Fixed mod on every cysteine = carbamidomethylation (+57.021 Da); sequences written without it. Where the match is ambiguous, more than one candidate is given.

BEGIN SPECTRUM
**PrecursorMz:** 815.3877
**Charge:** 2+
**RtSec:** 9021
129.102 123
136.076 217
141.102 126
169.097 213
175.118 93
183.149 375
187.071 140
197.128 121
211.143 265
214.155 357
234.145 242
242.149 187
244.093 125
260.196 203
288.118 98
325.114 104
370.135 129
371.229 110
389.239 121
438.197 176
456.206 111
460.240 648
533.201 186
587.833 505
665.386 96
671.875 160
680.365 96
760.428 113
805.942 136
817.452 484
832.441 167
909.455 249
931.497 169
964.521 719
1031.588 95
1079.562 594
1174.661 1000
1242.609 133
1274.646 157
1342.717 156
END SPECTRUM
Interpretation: EGSNYGIDEYLELK
Est. probability: 0.99
Elemental formula: C72H108N16O27
Calculated mass: 1628.7570 Da
Precursor error: +2.4 ppm
Bond coverage: 6 of 13
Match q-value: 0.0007
Source protein: Succinate-semialdehyde dehydrogenase (LOC112283934, A9TPC4)
Residues whose order the peaks leave open: E1-G2, S3-Y5, G6-I7, D8-E9, Y10-L11, L13-K14
Marked peaks: [(129.102, "y1-H2O"), (136.076, "imm(Y)"), (187.071, "b2"), (260.196, "y2"), (370.135, "b4-H2O"), (371.229, "y3-H2O"), (389.239, "y3"), (533.201, "b5-H2O"), (665.386, "y5"), (909.455, "y7"), (1079.562, "y9")]

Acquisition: This one is from Physcomitrium patens. The digestion used trypsin. Spectra were recorded on Q Exactive using HCD fragmentation.